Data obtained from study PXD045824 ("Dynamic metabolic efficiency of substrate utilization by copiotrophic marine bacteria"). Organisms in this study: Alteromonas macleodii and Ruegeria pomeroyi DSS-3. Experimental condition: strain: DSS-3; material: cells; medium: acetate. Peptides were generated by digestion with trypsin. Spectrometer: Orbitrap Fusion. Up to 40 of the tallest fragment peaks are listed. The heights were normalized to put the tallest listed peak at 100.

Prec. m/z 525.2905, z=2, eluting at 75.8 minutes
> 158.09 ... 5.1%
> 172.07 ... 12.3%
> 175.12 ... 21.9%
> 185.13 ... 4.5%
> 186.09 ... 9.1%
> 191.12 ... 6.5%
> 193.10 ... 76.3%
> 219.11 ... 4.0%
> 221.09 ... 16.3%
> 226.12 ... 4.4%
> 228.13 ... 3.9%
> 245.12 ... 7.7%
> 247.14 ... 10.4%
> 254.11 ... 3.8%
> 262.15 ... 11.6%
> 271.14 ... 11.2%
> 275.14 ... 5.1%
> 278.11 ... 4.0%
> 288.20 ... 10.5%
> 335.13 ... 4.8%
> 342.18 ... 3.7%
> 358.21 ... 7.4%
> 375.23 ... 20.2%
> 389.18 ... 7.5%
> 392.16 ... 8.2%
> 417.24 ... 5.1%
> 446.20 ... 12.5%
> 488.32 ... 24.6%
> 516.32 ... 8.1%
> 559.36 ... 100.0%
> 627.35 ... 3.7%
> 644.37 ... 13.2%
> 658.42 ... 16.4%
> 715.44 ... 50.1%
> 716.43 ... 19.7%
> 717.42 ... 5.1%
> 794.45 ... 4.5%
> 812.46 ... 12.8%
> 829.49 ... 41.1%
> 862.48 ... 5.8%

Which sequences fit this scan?
#1 GYNGVAILSR | confident

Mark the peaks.
559.36	y5
193.10	a2
829.49	y8
488.32	y4
175.12	y1
375.23	y3
658.42	y6
221.09	b2
812.46	y8-NH3
172.07	int(NG)
262.15	y2
271.14	int(NGV)
392.16	b4
245.12	y2-NH3
358.21	y3-NH3
158.09	y1-NH3
335.13	b3
185.13	int(AI)
278.11	int(YN)
228.13	int(GVA)
342.18	int(NGVA)
Further peaks fit a co-eluting peptide: GGAFAQVELR (2+), giving b3 186.09, y2 288.20, y3 417.24, y4 516.32, y5 644.37, y7 862.48